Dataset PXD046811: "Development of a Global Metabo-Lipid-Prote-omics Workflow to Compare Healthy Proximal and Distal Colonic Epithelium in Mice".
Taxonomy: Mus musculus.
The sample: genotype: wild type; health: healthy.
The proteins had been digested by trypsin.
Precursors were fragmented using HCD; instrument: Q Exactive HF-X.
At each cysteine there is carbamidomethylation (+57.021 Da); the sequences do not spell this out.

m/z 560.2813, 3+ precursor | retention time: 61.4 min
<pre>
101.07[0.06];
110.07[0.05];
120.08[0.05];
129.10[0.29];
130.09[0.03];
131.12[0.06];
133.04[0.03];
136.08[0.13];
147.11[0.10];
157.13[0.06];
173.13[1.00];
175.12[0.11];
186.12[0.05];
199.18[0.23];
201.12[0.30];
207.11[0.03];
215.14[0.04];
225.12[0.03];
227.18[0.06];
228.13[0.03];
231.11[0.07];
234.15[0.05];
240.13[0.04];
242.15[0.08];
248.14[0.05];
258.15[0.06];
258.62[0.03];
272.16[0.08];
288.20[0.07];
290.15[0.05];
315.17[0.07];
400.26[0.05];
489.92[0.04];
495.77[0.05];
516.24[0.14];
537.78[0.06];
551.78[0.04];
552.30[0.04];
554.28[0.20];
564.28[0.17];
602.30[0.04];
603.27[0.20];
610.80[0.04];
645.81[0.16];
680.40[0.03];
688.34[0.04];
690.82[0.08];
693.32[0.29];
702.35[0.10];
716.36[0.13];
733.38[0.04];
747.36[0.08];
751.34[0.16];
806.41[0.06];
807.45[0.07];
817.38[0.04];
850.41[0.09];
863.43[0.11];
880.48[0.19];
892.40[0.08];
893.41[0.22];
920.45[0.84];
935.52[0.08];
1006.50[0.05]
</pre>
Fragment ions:
  175.12 y1
  290.15 y2
  516.24 y4
  258.62 y4(2+)
  603.27 y5
  716.36 y6
  537.78 y9(2+)
  602.30 y10(2+)
  645.81 y11(2+)
  702.35 y12(2+)
  817.38 b7-H2O
  101.07 a1
  248.14 a2
  554.28 p-H2O(3+)
  120.08 imm F
Best candidate: QFLSETEKLSPEDR 0.99
Monoisotopic mass: 1677.8210 Da; Error: +0.6 ppm; Bond coverage: 9 of 13; Order not fixed by the main ion series: Q1-F2, T6-K8, P11-E12